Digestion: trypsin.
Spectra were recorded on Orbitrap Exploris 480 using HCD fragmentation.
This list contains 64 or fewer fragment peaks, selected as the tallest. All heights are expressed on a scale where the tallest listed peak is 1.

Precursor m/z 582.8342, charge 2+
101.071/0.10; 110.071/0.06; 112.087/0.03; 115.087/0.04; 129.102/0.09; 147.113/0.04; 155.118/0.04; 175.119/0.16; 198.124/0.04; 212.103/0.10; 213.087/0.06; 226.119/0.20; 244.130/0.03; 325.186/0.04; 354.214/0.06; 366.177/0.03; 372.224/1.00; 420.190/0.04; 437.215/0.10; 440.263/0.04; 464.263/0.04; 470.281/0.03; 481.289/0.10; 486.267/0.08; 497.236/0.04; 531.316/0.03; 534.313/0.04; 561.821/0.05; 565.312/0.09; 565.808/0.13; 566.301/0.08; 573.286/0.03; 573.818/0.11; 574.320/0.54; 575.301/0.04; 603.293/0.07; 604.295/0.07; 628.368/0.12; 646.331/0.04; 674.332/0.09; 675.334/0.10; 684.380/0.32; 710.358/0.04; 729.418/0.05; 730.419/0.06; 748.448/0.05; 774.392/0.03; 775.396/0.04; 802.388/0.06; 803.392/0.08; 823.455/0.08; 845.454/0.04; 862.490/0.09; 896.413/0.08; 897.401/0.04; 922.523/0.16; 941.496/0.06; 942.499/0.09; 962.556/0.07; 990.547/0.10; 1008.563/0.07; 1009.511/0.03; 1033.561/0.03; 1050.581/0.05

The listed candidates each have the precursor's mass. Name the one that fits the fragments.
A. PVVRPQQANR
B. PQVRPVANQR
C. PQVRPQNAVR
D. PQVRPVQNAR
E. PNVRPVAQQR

PQVRPVANQR, option B. Number of matched b and y ions: 3 for A, 10 for B, 8 for C, 8 for D and 5 for E.

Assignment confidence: almost certain
Peak assignments: 175.119 (y1+), 684.380 (y6+), 470.281 (y8++), 534.313 (y9++), 226.119 (b2+), 325.186 (b3+), 481.289 (b4+), 748.448 (b7+), 862.490 (b8+), 990.547 (b9+), 823.455 (y7-NH3+), 922.523 (y8-NH3+), 1050.581 (y9-NH3+), 464.263 (b4-NH3+), 198.124 (a2+), 962.556 (a9+), 574.320 (prec-NH3++), 101.071 (Imm-Q), 112.087 (Imm-R-NH3)